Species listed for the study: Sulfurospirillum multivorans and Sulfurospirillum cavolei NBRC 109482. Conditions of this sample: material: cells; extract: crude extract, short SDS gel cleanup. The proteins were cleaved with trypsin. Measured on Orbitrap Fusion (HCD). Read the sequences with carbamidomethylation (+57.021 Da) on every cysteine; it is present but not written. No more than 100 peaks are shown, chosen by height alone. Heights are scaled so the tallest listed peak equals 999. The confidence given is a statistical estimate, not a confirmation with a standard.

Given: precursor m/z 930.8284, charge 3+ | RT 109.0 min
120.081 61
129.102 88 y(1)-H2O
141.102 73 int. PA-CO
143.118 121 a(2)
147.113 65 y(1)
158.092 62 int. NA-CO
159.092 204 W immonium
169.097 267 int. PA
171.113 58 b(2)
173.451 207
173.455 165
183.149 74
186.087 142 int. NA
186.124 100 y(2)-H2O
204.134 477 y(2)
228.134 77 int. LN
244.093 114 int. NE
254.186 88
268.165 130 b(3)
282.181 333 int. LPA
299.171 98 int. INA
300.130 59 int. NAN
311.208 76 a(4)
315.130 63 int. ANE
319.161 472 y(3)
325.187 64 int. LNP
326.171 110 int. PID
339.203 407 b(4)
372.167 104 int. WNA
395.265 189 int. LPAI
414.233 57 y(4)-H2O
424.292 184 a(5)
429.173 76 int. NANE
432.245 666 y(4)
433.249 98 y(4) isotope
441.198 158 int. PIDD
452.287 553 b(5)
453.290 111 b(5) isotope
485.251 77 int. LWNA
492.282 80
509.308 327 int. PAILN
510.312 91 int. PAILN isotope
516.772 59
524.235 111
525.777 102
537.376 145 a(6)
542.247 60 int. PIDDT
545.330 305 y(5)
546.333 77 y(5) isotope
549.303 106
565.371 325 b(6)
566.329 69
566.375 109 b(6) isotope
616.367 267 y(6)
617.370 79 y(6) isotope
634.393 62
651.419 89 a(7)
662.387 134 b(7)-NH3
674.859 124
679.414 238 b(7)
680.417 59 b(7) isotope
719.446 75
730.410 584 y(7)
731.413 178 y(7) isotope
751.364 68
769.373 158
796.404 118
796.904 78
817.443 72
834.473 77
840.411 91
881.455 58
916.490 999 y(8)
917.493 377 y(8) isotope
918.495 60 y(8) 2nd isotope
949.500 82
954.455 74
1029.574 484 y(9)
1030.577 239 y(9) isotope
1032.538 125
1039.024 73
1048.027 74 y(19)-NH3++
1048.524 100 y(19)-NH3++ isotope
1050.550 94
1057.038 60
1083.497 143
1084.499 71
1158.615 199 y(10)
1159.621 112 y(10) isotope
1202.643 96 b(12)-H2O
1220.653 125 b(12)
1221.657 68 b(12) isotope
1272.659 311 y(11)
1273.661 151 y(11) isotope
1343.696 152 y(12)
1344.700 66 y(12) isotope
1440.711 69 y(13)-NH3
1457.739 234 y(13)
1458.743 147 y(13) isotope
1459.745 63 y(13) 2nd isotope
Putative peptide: GLPAILNPIDDTINANELWNAILDGK - very strong
Modifications: none
Elemental formula: C125H200N32O40
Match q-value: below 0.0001
Source protein: Molybdopterin oxidoreductase, chain A (SMUL_0274, A0AA86AIZ4)
Taxon: Sulfurospirillum multivorans
Observed mass: 2789.463 Da